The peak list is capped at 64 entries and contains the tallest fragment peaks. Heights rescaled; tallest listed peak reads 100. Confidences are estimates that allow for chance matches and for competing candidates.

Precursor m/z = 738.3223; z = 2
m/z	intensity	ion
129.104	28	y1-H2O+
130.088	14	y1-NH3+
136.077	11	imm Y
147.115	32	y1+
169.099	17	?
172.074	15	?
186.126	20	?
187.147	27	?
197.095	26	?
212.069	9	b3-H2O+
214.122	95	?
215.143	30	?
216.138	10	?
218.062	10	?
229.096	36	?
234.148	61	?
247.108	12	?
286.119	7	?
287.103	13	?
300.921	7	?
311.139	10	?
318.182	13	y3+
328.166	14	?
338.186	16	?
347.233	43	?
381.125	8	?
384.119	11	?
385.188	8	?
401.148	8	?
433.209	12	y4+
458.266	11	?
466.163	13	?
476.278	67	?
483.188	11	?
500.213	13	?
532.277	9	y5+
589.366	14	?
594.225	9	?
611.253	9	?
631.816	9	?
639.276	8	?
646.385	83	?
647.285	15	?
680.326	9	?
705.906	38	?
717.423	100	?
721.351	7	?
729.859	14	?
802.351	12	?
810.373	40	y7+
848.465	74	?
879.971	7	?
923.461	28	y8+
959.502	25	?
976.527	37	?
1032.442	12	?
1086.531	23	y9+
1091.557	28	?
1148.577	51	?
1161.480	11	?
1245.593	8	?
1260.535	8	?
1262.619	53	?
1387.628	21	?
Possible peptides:
1. GDGC(+57.02)YLYDVDGNK: good
Chemical formula: C62H90N16O24S; Mass error: +18.0 ppm; From protein: Glutamate-1-semialdehyde 2,1-aminomutase (hemL, A0AAW9JTK6); Protein's organism: Carnobacterium maltaromaticum; Precursor neutral mass: 1474.630 Da; Residues the ladder does not order: G1-C4, Y7-D8, G11-N12
Probably co-isolated: VNNGDQMAGIELSK (2+), giving b2+ (214.122) | y2+ (234.148) | b3+ (328.166) | y3+ (347.233) | b4+ (385.188) | y4+ (476.278) | b5+ (500.213) | y5+ (589.366) | y6+ (646.385) | y7+ (717.423) | y8+ (848.465) | y9+ (976.527) | y10+ (1091.557) | y11+ (1148.577) | y12+ (1262.619)

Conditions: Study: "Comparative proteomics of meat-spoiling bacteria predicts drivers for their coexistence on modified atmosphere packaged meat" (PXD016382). Experimental condition: material: bacterial cells; medium: meat simulation medium; time: exponential growth phase. Peptides were produced with trypsin as the protease. Spectra were acquired by HCD fragmentation; the instrument was Q Exactive HF-X.